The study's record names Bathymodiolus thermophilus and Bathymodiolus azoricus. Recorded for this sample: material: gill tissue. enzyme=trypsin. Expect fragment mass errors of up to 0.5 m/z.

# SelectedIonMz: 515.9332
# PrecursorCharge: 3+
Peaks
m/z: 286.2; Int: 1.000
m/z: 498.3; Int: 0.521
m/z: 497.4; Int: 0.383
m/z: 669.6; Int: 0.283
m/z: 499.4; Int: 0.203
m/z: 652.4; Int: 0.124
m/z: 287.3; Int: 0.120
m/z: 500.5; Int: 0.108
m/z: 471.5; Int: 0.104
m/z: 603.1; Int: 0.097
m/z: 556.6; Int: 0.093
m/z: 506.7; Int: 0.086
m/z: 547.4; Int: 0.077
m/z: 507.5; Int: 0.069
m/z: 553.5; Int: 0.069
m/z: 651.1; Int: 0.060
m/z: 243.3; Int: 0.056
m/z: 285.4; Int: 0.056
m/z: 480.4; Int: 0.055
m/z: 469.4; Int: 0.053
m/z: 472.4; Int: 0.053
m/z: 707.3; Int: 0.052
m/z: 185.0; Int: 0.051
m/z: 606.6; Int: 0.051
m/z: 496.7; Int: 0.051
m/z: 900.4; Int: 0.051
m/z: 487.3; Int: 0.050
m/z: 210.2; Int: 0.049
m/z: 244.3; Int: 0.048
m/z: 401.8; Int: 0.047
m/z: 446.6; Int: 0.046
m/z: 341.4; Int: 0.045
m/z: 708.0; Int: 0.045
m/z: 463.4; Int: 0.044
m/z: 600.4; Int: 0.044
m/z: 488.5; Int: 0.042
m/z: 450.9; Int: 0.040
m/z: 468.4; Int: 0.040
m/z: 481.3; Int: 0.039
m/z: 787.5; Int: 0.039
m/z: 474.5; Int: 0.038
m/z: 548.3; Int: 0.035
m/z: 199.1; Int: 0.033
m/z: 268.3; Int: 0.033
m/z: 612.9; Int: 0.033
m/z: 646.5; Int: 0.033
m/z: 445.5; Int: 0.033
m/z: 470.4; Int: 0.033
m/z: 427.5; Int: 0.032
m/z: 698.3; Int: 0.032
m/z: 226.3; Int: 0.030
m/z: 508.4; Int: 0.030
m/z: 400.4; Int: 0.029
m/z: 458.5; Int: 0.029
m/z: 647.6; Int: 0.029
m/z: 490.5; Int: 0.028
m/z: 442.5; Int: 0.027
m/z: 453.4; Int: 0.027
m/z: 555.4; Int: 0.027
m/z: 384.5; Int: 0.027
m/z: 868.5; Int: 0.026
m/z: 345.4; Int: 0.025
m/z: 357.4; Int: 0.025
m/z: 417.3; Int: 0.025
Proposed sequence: VENMLAEIVTEALN - 90%
Modified residues: none
Chemical formula: C66H112N16O24S
Ion assignments: 471.5 = y9-H2O++, 547.4 = y5+, 548.3 = y5+ isotope, 787.5 = b7+, 900.4 = b8+